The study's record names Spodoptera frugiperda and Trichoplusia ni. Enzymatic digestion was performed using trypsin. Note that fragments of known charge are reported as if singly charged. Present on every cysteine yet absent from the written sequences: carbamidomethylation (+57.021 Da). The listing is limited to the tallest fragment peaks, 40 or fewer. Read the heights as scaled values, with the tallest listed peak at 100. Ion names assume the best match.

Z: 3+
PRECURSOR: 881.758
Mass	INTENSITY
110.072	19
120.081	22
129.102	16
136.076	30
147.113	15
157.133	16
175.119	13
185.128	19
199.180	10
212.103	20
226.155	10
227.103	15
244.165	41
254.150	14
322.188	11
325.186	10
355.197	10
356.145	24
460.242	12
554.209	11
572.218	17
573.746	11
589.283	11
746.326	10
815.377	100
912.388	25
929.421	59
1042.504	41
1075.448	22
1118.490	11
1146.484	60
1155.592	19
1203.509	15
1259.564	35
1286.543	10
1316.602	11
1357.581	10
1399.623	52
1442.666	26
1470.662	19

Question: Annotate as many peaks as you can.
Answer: {"y1": 147.11, "y2": 244.17, "y4": 460.24, "y5": 589.28, "y7": 815.38, "y8": 929.42, "y9": 1042.50, "y10": 1155.59, "b8": 912.39, "b9": 1075.45, "b10": 1146.48, "b10^2+": 573.75, "b11": 1259.56, "b12": 1316.60, "y1-18": 129.10, "y2-18": 226.16, "y3-18": 355.20, "b13-18": 1399.62, "b14-18": 1470.66, "a10": 1118.49, "int(AL-28)": 157.13, "int(AL)": 185.13, "int(PN)": 212.10, "int(PE)": 227.10, "int(LNP)": 325.19, "int(PEE)": 356.15, "int(PEESE)": 572.22, "int(PNHYYA)": 746.33, "immonium H": 110.07, "immonium Y": 136.08}

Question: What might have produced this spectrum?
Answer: LGDDPNHYYALGTALLNPEESEPK
Estimated probability: 0.99
Alternative assignments: -

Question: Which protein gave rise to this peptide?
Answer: DNA damage-binding protein 1 (LOC118275635, A0A9R0DQB9, Spodoptera frugiperda), residues 818 to 841; the same sequence is also encoded elsewhere (other genes: 1).

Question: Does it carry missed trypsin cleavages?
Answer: No.

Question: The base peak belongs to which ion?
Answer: m/z 815.377 is due to y7, that is, the last 7 residues (PEESEPK), charge 1+.

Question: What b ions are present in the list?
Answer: b8, b9, b10, b11 and b12.